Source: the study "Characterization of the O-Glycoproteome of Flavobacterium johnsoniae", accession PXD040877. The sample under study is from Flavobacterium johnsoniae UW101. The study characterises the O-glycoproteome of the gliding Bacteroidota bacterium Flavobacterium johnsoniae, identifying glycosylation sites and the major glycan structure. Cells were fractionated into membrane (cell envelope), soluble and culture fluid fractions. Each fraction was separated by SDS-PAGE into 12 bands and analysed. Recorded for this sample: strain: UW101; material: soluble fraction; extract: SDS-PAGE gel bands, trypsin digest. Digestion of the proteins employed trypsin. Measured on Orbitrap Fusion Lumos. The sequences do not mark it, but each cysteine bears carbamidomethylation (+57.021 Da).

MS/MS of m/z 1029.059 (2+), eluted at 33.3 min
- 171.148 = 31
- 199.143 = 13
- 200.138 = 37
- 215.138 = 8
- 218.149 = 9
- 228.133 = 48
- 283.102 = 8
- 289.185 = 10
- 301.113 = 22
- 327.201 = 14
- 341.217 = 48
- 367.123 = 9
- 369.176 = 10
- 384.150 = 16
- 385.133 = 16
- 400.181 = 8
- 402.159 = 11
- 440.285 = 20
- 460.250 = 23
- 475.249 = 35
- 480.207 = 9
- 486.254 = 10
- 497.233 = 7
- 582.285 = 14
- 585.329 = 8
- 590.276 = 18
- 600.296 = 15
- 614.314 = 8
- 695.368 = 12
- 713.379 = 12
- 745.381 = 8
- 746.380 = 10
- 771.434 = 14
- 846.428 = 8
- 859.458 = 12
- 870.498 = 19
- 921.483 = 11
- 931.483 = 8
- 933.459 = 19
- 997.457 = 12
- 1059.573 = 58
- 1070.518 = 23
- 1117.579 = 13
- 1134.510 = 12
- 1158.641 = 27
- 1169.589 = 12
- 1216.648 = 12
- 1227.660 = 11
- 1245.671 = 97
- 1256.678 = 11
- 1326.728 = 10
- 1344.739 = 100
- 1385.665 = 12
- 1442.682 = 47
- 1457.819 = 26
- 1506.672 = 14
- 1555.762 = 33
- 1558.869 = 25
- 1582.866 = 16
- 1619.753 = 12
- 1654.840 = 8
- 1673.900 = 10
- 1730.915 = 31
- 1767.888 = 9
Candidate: VVQGDTIVSVSIIRN[Deamidated]GEAAK
Confidence: firm, 99%
Close rivals: none found
Formula: C88H153N25O31; Calculated monoisotopic mass: 2056.1164 Da; Intensity explained: 60%; Cleavages seen: 15 of 19; Protein match: peptidylprolyl isomerase (Fjoh_2368, A5FHC0); Protein positions: 169-188; Species: Flavobacterium johnsoniae; Measured neutral mass: 2056.103 Da
Assigned peaks:
- 171.148 = 31 a2
- 199.143 = 13 b2
- 200.138 = 37 y2-H2O
- 215.138 = 8 internal TI
- 218.149 = 9 y2
- 228.133 = 48 internal VQ
- 283.102 = 8 unassigned
- 289.185 = 10 y3
- 301.113 = 22 internal QGD
- 327.201 = 14 b3
- 341.217 = 48 unassigned
- 367.123 = 9 unassigned
- 369.176 = 10 unassigned
- 384.150 = 16 unassigned
- 385.133 = 16 unassigned
- 400.181 = 8 internal VQGD
- 402.159 = 11 internal QGDT
- 440.285 = 20 unassigned
- 460.250 = 23 unassigned
- 475.249 = 35 y5
- 480.207 = 9 unassigned
- 486.254 = 10 unassigned
- 497.233 = 7 unassigned
- 582.285 = 14 b6-H2O
- 585.329 = 8 unassigned
- 590.276 = 18 y6
- 600.296 = 15 b6
- 614.314 = 8 unassigned
- 695.368 = 12 b7-H2O
- 713.379 = 12 b7
- 745.381 = 8 unassigned
- 746.380 = 10 y7
- 771.434 = 14 unassigned
- 846.428 = 8 unassigned
- 859.458 = 12 y8
- 870.498 = 19 unassigned
- 921.483 = 11 y18-NH3²⁺
- 931.483 = 8 unassigned
- 933.459 = 19 unassigned
- 997.457 = 12 unassigned
- 1059.573 = 58 y10
- 1070.518 = 23 unassigned
- 1117.579 = 13 unassigned
- 1134.510 = 12 unassigned
- 1158.641 = 27 y11
- 1169.589 = 12 unassigned
- 1216.648 = 12 unassigned
- 1227.660 = 11 y12-H2O
- 1245.671 = 97 y12
- 1256.678 = 11 unassigned
- 1326.728 = 10 y13-H2O
- 1344.739 = 100 y13
- 1385.665 = 12 unassigned
- 1442.682 = 47 unassigned
- 1457.819 = 26 y14
- 1506.672 = 14 unassigned
- 1555.762 = 33 unassigned
- 1558.869 = 25 y15
- 1582.866 = 16 b15
- 1619.753 = 12 unassigned
- 1654.840 = 8 unassigned
- 1673.900 = 10 y16
- 1730.915 = 31 y17
- 1767.888 = 9 unassigned